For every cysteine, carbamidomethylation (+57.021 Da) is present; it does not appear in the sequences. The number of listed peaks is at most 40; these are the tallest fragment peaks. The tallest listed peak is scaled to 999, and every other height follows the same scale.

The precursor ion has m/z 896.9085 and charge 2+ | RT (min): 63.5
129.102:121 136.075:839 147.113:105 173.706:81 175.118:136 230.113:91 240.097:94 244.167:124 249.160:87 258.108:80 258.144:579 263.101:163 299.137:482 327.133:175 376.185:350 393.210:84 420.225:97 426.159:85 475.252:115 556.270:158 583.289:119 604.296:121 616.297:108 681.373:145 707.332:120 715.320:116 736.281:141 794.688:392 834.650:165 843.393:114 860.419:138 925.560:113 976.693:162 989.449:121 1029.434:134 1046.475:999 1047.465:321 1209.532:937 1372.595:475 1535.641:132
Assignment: SGIYYYGEQQEQEAK
How sure: confident
Molecular formula: C79H113N19O29; Error: +4.1 ppm; Intensity explained: 65%; Bonds covered: 9 of 14; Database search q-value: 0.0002; Precursor neutral mass: 1791.802 Da; Residues the ladder does not order: S1-I3, Q12-A14
Interpreted peaks: 147.113 is y1; 475.252 is y4; 604.296 is y5; 860.419 is y7; 989.449 is y8; 1046.475 is y9; 1209.532 is y10; 1372.595 is y11; 1535.641 is y12; 258.144 is b3; 129.102 is y1-H2O; 715.320 is y6-NH3; 843.393 is y7-NH3; 1029.434 is y9-NH3; 230.113 is internal EQ-CO; 240.097 is internal EQ-H2O; 258.108 is internal EQ; 299.137 is internal YY-CO; 327.133 is internal YY; 136.075 is Imm-Y

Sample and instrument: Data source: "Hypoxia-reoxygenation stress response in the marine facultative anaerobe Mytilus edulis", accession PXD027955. Species of origin: Mytilus edulis. Experimental condition: material: digestive gland mitochondria; extract: phosphoprotein enrichment; treatment: normoxic control. Proteins were cut into peptides with trypsin. Instrument | Q Exactive.